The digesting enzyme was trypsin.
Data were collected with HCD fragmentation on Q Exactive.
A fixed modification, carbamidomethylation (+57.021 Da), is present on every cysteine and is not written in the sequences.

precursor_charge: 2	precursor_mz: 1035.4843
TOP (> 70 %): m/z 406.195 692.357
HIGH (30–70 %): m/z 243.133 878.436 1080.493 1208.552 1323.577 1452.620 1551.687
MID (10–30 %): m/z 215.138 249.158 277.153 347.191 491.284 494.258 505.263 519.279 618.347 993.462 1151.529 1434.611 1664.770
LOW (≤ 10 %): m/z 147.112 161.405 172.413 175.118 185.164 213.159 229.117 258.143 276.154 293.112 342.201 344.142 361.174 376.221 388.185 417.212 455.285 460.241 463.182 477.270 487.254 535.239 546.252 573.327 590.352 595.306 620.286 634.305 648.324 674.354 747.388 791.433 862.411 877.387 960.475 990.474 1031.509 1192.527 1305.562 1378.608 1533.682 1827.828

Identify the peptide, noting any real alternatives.
IEYIVEDGASDWPTFAEK, confident

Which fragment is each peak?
[(147.112, "y1"), (276.154, "y2"), (347.191, "y3"), (494.258, "y4"), (595.306, "y5"), (692.357, "y6"), (878.436, "y7"), (993.462, "y8"), (1080.493, "y9"), (1151.529, "y10"), (1208.552, "y11"), (1323.577, "y12"), (1452.620, "y13"), (1551.687, "y14"), (1664.770, "y15"), (1827.828, "y16"), (243.133, "b2"), (406.195, "b3"), (519.279, "b4"), (618.347, "b5"), (747.388, "b6"), (862.411, "b7"), (990.474, "b9"), (1192.527, "b11"), (1378.608, "b12"), (258.143, "y2-H2O"), (1305.562, "y12-H2O"), (1434.611, "y13-H2O"), (1533.682, "y14-H2O"), (388.185, "b3-H2O"), (215.138, "a2"), (491.284, "a4"), (590.352, "a5"), (185.164, "internal IV-CO"), (213.159, "internal IV"), (229.117, "internal VE"), (249.158, "internal YI-CO"), (277.153, "internal YI"), (293.112, "internal EY"), (342.201, "internal IVE"), (344.142, "internal VED"), (376.221, "internal YIV"), (417.212, "internal PTFA"), (505.263, "internal EYIV"), (546.252, "internal PTFAE")]